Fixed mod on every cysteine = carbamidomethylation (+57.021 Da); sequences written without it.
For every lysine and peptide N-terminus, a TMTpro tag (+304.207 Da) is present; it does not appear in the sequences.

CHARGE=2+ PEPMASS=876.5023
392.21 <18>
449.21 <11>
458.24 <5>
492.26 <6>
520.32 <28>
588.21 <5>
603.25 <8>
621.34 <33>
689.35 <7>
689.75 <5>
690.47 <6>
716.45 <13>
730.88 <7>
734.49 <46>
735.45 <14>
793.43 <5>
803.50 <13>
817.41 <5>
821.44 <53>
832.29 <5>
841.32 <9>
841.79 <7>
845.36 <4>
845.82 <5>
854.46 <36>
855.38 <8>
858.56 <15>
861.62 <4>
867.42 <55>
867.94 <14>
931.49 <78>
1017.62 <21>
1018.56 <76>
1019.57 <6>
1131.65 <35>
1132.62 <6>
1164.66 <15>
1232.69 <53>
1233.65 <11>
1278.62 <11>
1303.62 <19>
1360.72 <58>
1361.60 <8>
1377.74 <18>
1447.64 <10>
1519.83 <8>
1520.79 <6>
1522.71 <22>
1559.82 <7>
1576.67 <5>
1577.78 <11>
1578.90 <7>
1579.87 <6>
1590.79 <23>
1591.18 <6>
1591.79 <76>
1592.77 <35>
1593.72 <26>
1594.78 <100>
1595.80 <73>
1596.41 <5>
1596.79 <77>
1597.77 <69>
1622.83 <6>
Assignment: SGATLSPVFNVTVR 99%
Molecular formula: C72[13C]7H131N19[15N]2O23 | Calculated monoisotopic mass: 1750.9902 Da | Error: -0.1 ppm | Explained intensity: 52% | Backbone bonds with an ion: 11 of 13 | Source protein: Uncharacterized protein (KY5_3090, A0A291Q967) | Residues: 207-220 | Neutral mass: 1750.990 Da
Peak annotations: [(392.21, "b1"), (449.21, "b2"), (492.26, "a3"), (520.32, "b3"), (588.21, "y5"), (603.25, "b4-H2O"), (621.34, "b4"), (716.45, "b5-H2O"), (734.49, "b5"), (735.45, "y6"), (793.43, "a6"), (803.50, "b6-H2O"), (817.41, "y7-NH3"), (821.44, "b6"), (867.42, "prec-H2O^2"), (931.49, "y8"), (1017.62, "b8"), (1018.56, "y9"), (1019.57, "y9 M+1"), (1131.65, "y10"), (1132.62, "y10 M+1"), (1164.66, "b9"), (1232.69, "y11"), (1233.65, "y11 M+1"), (1278.62, "b10"), (1303.62, "y12"), (1360.72, "y13"), (1361.60, "y13 M+1"), (1377.74, "b11"), (1559.82, "b13-H2O"), (1577.78, "b13"), (1578.90, "b13 M+1")]

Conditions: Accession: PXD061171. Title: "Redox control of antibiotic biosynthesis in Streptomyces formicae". The sample under study is from Streptomyces formicae. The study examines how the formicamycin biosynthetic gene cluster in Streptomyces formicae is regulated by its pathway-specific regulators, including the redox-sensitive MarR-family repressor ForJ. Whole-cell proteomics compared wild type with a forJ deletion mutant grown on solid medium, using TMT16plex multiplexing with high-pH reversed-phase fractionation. Sample details: material: whole-cell biomass; medium: SFM agar; time: 5 days growth. Digest: trypsin. Precursors were fragmented using CID; instrument: Orbitrap Eclipse. Fragment tolerance: 0.5 m/z.